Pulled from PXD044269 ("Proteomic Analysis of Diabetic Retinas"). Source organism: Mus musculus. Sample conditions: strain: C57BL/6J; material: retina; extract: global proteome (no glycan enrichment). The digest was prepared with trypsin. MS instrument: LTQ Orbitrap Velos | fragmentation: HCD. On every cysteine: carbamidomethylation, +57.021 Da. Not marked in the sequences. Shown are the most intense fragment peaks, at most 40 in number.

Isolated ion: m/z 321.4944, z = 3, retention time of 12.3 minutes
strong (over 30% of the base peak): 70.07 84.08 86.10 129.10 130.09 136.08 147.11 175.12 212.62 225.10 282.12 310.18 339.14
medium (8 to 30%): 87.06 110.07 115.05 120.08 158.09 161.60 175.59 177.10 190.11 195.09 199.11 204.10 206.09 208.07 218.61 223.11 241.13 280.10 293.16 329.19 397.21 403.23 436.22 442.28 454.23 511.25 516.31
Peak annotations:
147.11  y1
310.18  y2
397.21  y3
199.11  y3²⁺
454.23  y4
511.25  y5
225.10  b2
282.12  b3
339.14  b4
129.10  y1-H2O
130.09  y1-NH3
436.22  y4-H2O
218.61  y4-H2O²⁺
87.06  internal-GG-CO
115.05  internal-GG
195.09  internal-HG
84.08  K-NH3 immonium
86.10  L/I immonium
110.07  H immonium
136.08  Y immonium
Sequences that fit:
- SHGGLGGSYK | firm, 99%
PTMs: none | Formula: C41H63N13O14 | Precursor error: -0.4 ppm | Intensity explained: 64% | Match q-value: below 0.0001 | From protein: Beta-crystallin B3 (Crybb3, Q9JJU9) | Location: 16-25 | Protein's organism: Mus musculus | Neutral mass: 961.461 Da | Order taken from the database: S1-H2